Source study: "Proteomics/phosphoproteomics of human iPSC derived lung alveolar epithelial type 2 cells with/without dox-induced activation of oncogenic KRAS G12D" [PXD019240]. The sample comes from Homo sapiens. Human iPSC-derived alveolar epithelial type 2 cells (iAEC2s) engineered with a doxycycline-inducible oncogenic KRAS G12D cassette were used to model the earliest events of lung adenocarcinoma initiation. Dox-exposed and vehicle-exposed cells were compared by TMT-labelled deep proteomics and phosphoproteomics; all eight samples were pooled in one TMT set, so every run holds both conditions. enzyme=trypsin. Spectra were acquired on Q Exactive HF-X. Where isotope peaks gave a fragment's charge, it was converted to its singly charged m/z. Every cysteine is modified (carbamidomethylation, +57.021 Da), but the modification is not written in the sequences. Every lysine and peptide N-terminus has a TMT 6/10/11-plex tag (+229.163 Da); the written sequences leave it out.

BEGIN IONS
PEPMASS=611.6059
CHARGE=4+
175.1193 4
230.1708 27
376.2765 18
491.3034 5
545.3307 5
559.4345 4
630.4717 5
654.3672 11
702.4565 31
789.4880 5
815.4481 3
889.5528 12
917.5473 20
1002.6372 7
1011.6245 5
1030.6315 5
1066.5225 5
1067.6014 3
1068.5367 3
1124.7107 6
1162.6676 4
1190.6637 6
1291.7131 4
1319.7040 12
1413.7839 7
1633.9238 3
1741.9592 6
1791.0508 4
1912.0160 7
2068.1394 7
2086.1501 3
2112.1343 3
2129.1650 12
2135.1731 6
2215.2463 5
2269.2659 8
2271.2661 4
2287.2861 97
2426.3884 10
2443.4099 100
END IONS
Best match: KDSQICELKYDK
Match confidence: high, 99%
Error: -0.8 ppm
Bonds covered: 10 of 11
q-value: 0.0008
Source protein: Mesencephalic astrocyte-derived neurotrophic factor (MANF, P55145)
Position in protein: 112-123
Stretches of unproven order: K1-D2
Peak assignments: y1 (376.2765), y2 (491.3034), y3 (654.3672), y4 (1011.6245), y5 (1124.7107), y7 (1413.7839), y10 (1741.9592), b2 (702.4565), b3 (789.4880), b4 (917.5473), b5 (1030.6315), b6 (1190.6637), b7 (1319.7040), b11 (2068.1394), a1 (559.4345), a4 (889.5528), a5 (1002.6372), a6 (1162.6676), a7 (1291.7131), precursor (2443.4099), intact tag (230.1708)